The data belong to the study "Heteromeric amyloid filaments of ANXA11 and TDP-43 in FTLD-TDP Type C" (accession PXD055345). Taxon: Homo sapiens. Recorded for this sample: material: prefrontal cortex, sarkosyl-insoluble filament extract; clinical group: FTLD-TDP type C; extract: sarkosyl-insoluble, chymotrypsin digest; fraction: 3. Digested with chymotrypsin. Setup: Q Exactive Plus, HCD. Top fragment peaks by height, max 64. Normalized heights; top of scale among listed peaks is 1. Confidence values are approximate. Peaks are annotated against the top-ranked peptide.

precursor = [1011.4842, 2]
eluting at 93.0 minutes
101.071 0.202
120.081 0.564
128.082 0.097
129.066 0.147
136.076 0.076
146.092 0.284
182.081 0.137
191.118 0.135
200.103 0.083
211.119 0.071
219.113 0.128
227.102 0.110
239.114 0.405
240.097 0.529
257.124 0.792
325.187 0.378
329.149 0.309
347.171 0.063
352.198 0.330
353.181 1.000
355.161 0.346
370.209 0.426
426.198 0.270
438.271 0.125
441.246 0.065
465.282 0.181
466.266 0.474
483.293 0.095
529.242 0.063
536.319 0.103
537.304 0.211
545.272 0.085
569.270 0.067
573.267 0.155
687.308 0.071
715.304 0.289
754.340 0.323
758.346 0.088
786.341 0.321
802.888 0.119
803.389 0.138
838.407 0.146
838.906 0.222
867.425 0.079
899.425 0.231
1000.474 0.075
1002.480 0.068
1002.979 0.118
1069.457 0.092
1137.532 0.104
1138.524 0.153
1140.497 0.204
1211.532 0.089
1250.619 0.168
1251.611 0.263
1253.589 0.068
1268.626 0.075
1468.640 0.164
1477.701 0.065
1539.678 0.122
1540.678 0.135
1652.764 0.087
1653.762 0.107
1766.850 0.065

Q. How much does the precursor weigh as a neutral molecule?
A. 2020.954 Da = 2 × (m/z − 1.00728).

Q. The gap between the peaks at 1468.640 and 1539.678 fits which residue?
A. Difference 71.038, in line with alanine (A) (residue mass 71.037).

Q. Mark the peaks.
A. {"a1": 101.071, "immonium F": 120.081, "int AG": 129.066, "immonium Y": 136.076, "y1": 182.081, "int AF-CO": 191.118, "int QA": 200.103, "int AF": 219.113, "int PE": 227.102, "b2-H2O": 239.114, "b2-NH3": 240.097, "b2": 257.124, "y2": 329.149, "int QAF": 347.171, "b3-H2O": 352.198, "b3-NH3": 353.181, "int PEQ": 355.161, "b3": 370.209, "int PEQA": 426.198, "b4-H2O": 465.282, "b4-NH3": 466.266, "b4": 483.293, "int YDHL": 529.242, "b5-H2O": 536.319, "b5-NH3": 537.304, "b10-H2O++": 569.270, "int PEQAF": 573.267, "y6": 754.340, "b14-H2O++": 802.888, "b14-H2O++ 13C": 803.389, "b15-H2O++": 838.407, "b15-NH3++": 838.906, "y7": 867.425, "b9-H2O": 1000.474, "precursor-H2O++": 1002.480, "precursor-NH3++": 1002.979, "b10-H2O": 1137.532, "b10-NH3": 1138.524, "b11-H2O": 1250.619, "b11-NH3": 1251.611, "b11": 1268.626, "y12": 1468.640, "b13-NH3": 1477.701, "y13": 1539.678, "y13 13C": 1540.678, "y14": 1652.764, "y14 13C": 1653.762}

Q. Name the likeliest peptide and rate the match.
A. QQILAGEYDHLPEQAFY (very strong)

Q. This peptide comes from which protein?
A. ATP synthase F(1) complex subunit beta, mitochondrial (ATP5F1B, P06576), residues 492 to 508.